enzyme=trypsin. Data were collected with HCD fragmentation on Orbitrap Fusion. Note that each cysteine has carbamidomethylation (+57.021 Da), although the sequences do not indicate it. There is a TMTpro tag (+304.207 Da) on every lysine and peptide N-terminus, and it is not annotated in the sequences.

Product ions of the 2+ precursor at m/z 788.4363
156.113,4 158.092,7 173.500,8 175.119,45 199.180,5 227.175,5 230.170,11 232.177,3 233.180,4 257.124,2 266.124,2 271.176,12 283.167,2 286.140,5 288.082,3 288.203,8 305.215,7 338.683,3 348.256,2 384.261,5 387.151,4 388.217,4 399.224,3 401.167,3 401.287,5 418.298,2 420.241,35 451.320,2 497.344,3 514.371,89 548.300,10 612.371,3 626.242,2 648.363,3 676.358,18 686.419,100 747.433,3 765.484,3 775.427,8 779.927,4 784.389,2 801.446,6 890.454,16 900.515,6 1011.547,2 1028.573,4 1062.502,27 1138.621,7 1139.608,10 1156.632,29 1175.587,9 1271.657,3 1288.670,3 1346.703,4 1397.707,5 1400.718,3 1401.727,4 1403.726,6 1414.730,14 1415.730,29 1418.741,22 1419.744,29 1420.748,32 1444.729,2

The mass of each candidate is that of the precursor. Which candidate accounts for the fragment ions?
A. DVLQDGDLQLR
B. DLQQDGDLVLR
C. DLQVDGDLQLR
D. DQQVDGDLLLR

DQQVDGDLLLR, candidate D. Count of matched b and y ions: 6 for A, 6 for B, 6 for C and 17 for D.

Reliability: very strong, 99%
Peak identities: 158.092 y1-NH3, 175.119 y1, 199.180 LL-CO internal, 227.175 LL internal, 257.124 QQ internal, 271.176 y2-NH3, 286.140 GDL internal, 288.082 DGD internal, 288.203 y2, 305.215 intact tag, 384.261 y3-NH3, 387.151 VDGD internal, 399.224 GDLL internal, 401.167 DGDL internal, 401.287 y3, 420.241 b1, 497.344 y4-NH3, 514.371 y4, 548.300 b2, 612.371 y5-NH3, 648.363 a3, 676.358 b3, 686.419 y6, 747.433 a4, 775.427 b4, 779.927 precursor-NH3^2+, 801.446 y7, 890.454 b5, 900.515 y8, 1011.547 y9-NH3, 1028.573 y9, 1062.502 b7, 1138.621 y10-H2O, 1139.608 y10-NH3, 1156.632 y10, 1175.587 b8, 1288.670 b9